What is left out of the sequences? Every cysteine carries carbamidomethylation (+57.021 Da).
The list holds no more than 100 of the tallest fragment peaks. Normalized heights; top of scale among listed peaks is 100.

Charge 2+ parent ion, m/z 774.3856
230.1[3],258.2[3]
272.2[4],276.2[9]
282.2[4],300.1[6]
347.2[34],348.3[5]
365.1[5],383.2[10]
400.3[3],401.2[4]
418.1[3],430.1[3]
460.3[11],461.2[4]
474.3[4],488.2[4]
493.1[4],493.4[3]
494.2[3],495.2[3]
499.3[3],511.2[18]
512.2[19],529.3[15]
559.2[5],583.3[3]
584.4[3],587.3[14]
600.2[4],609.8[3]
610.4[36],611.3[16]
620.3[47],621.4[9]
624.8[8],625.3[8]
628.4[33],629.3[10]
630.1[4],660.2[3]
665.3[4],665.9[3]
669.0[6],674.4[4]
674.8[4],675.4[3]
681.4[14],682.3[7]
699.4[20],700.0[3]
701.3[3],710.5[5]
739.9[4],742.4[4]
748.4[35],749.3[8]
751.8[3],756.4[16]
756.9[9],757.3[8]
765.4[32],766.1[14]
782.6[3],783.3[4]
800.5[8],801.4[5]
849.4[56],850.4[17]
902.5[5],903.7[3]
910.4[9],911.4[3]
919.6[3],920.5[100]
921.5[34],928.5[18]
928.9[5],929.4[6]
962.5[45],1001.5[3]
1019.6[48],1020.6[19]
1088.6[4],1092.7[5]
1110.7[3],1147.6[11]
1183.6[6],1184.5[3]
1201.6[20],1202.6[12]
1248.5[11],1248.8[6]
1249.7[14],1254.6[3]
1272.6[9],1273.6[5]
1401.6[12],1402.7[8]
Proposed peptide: EAVTQVATQCIAEK
Probability correct: 99%
PTMs: only the fixed ones; Monoisotopic mass: 1546.7661 Da; Observed mass: 1546.757 Da
Fragment matches:
920.5 y8
849.4 y7
1019.6 y9
620.3 y5
610.4 b6-18
748.4 y6
921.5 y8 iso1
347.2 y3
628.4 b6
765.4 precursor-18^2
1201.6 b11
699.4 b7
512.2 b5-17
1020.6 y9 iso1
928.5 b9
511.2 b5-18
850.4 y7 iso1
529.3 b5
681.4 b7-18
1401.6 b13
1202.6 b11 iso1
1147.6 y10
460.3 y4
1248.5 y11
629.3 b6 iso1
383.2 b4-18
621.4 y5 iso1
276.2 y2
1272.6 b12
910.4 b9-18
800.5 b8
1402.7 b13 iso1
624.8 y11^2
749.3 y6 iso1
300.1 b3
1183.6 b11-18
902.5 y8-18
801.4 b8 iso1
1273.6 b12 iso1
272.2 a3
1088.6 b10
401.2 b4
461.2 y4 iso1
674.4 y12^2
282.2 b3-18
258.2 y2-18
1184.5 b11-18 iso1
903.7 y8-18 iso1
1254.6 b12-18
911.4 b9-18 iso1
1001.5 y9-18

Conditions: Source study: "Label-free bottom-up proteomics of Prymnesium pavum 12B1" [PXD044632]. Sample origin: Prymnesium parvum. Recorded for this sample: strain: 12B1; material: lyophilized cell pellet; extract: tryptic peptides (urea/SDS lysate). The sample was digested using trypsin. Acquired on Orbitrap Fusion with CID. Fragment tolerance: 0.5 m/z.